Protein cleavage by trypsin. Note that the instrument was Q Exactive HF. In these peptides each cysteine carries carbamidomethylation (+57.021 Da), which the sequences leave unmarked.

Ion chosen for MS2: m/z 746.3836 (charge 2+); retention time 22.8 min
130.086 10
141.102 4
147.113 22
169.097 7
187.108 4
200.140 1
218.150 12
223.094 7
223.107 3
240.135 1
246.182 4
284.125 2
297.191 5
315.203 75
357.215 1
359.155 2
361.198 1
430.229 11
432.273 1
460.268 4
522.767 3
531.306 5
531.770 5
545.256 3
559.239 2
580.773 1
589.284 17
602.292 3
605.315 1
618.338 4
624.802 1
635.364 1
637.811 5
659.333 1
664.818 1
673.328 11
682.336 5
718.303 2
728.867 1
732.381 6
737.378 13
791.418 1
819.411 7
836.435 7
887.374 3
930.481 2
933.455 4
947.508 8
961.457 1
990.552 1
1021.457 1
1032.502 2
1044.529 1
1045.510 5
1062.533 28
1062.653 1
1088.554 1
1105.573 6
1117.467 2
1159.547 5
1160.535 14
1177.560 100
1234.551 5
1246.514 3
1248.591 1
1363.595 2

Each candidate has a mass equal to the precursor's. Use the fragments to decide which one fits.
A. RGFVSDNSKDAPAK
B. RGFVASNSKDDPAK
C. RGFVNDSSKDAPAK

The answer is B.

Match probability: 99%
Peak labels: 130.09 [y1-NH3]; 141.10 [int. PA-CO]; 147.11 [y1]; 169.10 [int. PA]; 200.14 [y2-H2O]; 218.15 [y2]; 284.13 [int. DPA]; 297.19 [y3-H2O]; 315.20 [y3]; 359.16 [int. KDD]; 361.20 [b3]; 430.23 [y4]; 432.27 [a4]; 460.27 [b4]; 522.77 [b10-H2O++]; 531.31 [b5]; 531.77 [b10++]; 545.26 [y5]; 580.77 [b11-NH3++]; 589.28 [b11++]; 618.34 [b6]; 637.81 [b12++]; 664.82 [b13-NH3++]; 673.33 [b13++]; 732.38 [b7]; 737.38 [prec-H2O++]; 791.42 [a8]; 819.41 [b8]; 930.48 [b9-NH3]; 947.51 [b9]; 961.46 [y9]; 1032.50 [y10]; 1044.53 [b10-H2O]; 1045.51 [b10-NH3]; 1062.53 [b10]; 1159.55 [b11-H2O]; 1160.54 [b11-NH3]; 1177.56 [b11]